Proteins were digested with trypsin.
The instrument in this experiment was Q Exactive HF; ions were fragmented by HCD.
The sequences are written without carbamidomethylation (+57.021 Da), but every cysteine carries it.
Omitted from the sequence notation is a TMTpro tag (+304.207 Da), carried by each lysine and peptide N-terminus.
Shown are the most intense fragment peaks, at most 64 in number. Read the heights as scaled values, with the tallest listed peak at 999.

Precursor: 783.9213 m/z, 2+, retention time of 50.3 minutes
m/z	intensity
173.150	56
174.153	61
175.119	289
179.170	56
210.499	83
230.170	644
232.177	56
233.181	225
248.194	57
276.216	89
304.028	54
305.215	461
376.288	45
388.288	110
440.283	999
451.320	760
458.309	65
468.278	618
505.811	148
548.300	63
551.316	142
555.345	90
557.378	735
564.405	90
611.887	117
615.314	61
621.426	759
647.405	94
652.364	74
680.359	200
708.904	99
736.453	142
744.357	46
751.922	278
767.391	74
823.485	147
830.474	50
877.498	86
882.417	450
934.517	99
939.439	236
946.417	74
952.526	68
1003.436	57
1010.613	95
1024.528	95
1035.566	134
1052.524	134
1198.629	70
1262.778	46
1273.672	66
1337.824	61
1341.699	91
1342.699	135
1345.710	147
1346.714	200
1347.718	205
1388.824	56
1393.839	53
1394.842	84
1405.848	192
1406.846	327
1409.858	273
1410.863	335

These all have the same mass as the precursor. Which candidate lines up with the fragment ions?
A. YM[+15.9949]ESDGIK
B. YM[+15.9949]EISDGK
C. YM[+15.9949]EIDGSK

YM[+15.9949]ESDGIK, candidate A. Count the b and y ions that match: 11 for A, 6 for B and 6 for C.

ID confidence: 99%
Fragment annotation:
y1 451.320
y2 564.405
y3 621.426
y4 736.453
y5 823.485
y6 952.526
b1 468.278
b2 615.314
b3 744.357
b5 946.417
b6 1003.436
y6-H2O 934.517
y7-CH4SO 1035.566
b2-CH4SO 551.316
b3-CH4SO 680.359
b4-CH4SO 767.391
b5-CH4SO 882.417
b6-CH4SO 939.439
b7-CH4SO 1052.524
a1 440.283
parent-CH4SO++ 751.922
tag ion 305.215